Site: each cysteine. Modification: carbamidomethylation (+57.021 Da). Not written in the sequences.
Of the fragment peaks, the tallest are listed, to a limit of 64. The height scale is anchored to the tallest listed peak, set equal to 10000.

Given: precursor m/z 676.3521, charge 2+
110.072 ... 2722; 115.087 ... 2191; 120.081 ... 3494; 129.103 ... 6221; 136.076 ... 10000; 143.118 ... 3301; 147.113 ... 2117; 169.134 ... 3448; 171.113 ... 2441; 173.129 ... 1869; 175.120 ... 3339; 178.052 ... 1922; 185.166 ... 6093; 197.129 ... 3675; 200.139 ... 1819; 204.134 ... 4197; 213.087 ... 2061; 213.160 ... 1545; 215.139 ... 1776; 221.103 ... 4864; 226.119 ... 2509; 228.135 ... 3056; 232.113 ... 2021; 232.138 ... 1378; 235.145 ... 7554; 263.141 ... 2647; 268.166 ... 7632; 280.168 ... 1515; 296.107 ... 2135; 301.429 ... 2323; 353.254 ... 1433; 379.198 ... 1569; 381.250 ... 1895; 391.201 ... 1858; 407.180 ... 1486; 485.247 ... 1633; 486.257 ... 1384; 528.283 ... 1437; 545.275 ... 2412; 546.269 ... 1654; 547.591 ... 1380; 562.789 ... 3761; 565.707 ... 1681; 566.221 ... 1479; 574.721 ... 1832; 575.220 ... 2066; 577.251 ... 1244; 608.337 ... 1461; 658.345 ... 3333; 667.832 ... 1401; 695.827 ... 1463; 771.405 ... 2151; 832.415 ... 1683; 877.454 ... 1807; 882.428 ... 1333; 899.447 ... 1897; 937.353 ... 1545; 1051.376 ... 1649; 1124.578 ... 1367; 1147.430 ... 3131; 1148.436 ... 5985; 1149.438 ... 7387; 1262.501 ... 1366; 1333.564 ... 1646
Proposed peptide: GLGPQQYYLQGK (99%)
Modified residues: none | Molecular formula: C62H94N16O18 | Precursor error: -2.6 ppm | Share of listed intensity explained: 30% | Bonds covered: 6 of 11 | Protein match: Amine oxidase (aoc2, A0A8M1N4I9) | Peptide ends: one end was not made by the enzyme | Stretches of unproven order: G1-L2, P4-Q6, Y8-Q10
Peaks accounted for:
129.103  y1-H2O+
136.076  imm Y
143.118  a2+
147.113  y1+
171.113  b2+
200.139  a3+
204.134  y2+
228.135  b3+
268.166  LGP internal
562.789  y9++
608.337  y5+
667.832  parent-NH3++
771.405  y6+
882.428  y7-NH3+
1124.578  y9+

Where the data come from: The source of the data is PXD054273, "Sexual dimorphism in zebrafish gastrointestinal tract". Sample: Danio rerio. Sample conditions: material: gastrointestinal tract. Proteins were proteolysed with trypsin. MS2 spectra: HCD, acquired on Q Exactive HF.